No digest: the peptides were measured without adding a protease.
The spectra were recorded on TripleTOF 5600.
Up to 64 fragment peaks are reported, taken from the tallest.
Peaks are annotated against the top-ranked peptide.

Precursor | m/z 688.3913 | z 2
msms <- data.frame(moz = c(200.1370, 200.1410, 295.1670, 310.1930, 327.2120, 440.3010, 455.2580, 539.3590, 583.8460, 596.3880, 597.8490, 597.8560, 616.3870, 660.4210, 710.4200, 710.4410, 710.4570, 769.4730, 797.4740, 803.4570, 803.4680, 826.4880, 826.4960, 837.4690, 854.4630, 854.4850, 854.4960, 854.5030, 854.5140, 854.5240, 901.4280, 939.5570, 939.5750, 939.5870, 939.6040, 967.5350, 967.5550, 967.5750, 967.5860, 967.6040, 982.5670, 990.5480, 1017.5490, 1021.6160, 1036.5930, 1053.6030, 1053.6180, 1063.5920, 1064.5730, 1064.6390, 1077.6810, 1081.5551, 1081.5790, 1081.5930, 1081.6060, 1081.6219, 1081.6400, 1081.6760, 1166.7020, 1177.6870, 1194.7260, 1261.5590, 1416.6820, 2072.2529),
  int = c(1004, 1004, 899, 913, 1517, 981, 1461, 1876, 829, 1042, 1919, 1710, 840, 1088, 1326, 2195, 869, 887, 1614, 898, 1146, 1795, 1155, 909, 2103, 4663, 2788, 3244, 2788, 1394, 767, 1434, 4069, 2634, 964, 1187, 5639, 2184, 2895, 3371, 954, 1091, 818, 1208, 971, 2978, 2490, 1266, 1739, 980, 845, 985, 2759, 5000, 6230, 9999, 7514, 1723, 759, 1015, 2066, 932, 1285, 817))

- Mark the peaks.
  295.1670 y2 +IY
327.2120 b3 +VAR
440.3010 b4 +I
539.3590 b5 +V
596.3880 b6 +G
710.4410 b7 +N
797.4740 b8 +S
854.4850 b9 +G
967.5750 b10 +L
1081.6060 b11 +N
1194.7260 b12 +I
597.8490 b12^2
310.1930 b3-NH3
837.4690 b9-NH3
1063.5920 b11-H2O
1064.5730 b11-NH3
1177.6870 b12-NH3
769.4730 a8
826.4960 a9
939.5750 a10
1053.6180 a11
1166.7020 a12

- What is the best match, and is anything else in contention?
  {"VARIVGNSGLNIY": "99%"}